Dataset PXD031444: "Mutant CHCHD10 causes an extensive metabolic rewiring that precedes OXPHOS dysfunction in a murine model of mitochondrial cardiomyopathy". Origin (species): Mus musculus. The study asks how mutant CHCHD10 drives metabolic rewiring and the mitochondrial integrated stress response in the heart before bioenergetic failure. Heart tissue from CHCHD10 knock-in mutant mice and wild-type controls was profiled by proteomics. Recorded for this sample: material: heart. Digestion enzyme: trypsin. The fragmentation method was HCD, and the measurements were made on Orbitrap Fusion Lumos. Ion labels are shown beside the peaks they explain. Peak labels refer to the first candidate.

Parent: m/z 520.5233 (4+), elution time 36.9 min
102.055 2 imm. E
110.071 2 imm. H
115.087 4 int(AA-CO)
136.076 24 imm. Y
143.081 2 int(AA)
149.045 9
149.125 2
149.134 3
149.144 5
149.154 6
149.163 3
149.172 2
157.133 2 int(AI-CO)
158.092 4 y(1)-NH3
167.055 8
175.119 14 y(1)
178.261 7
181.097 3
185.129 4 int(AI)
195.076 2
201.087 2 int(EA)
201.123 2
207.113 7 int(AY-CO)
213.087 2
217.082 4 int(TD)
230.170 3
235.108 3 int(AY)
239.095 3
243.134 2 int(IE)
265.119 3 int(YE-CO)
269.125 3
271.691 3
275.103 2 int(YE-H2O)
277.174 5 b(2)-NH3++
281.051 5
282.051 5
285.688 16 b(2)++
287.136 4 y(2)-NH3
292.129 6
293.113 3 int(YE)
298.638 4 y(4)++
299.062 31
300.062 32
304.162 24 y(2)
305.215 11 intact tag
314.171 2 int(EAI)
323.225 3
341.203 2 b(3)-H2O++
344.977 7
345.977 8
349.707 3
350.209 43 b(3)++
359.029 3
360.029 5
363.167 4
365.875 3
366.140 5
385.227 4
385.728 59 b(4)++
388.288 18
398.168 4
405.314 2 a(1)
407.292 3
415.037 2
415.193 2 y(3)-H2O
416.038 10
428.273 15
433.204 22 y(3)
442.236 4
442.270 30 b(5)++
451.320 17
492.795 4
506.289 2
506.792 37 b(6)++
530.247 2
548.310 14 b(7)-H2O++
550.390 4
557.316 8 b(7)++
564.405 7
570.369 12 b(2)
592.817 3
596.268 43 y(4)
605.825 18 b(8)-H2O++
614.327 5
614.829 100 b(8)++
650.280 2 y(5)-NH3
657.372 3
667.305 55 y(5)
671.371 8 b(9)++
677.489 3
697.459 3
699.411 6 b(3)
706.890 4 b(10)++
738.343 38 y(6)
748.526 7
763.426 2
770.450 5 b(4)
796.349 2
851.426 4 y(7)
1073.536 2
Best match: K(+304.21)HEAIETDIAAYEER
Confidence: 0.60
Close rivals: (+304.21)-KHEAIETDIAAYEER (prob. 0.40)
From protein: Spectrin beta chain, non-erythrocytic 1 (Sptbn1, Q62261); Position in protein: 463-477; Protein's organism: Mus musculus; Precursor neutral mass: 2078.064 Da